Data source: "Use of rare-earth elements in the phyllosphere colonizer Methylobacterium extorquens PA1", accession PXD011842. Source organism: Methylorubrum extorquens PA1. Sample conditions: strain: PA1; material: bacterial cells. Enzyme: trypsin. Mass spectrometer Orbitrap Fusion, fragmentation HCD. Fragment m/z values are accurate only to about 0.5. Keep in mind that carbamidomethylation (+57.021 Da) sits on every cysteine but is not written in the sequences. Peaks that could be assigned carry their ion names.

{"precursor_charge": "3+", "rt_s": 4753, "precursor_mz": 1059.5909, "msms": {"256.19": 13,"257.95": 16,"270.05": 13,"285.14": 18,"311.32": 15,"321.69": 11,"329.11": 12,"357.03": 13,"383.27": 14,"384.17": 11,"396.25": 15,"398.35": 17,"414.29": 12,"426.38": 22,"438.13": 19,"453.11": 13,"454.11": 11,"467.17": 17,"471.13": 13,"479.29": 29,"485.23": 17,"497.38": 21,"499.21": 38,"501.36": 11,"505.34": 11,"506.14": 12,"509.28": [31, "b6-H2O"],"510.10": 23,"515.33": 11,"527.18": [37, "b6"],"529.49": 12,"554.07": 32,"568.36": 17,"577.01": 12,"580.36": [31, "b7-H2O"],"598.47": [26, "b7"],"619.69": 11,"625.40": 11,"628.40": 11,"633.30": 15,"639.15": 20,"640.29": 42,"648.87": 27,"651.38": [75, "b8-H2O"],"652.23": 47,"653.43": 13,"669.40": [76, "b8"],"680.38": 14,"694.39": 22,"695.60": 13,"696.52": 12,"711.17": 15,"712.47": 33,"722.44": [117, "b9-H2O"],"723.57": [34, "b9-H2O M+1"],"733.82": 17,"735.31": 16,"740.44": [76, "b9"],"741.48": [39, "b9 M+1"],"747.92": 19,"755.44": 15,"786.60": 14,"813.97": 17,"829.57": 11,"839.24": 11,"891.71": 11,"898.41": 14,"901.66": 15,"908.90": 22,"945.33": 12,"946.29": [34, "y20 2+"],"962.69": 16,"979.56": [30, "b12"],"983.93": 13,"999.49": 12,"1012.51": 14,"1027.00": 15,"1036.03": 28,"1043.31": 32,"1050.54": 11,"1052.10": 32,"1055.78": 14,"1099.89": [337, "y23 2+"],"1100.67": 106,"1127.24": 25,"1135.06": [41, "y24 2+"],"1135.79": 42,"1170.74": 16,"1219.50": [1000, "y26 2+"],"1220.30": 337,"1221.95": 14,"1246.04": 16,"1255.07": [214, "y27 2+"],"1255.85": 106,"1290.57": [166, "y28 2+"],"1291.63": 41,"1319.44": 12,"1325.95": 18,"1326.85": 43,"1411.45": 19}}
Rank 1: TPASGLAAAPAAPPLPGVQAEARPAATGLLLGGGR
Match probability: 0.90
Alternatives: nothing close
Modified residues: none
Share of listed intensity explained: 54%
Backbone bonds with an ion: 7 of 34
Precursor neutral mass: 3175.751 Da
Stretches of unproven order: T1-L6, P10-A11, P13-L15, P16-R35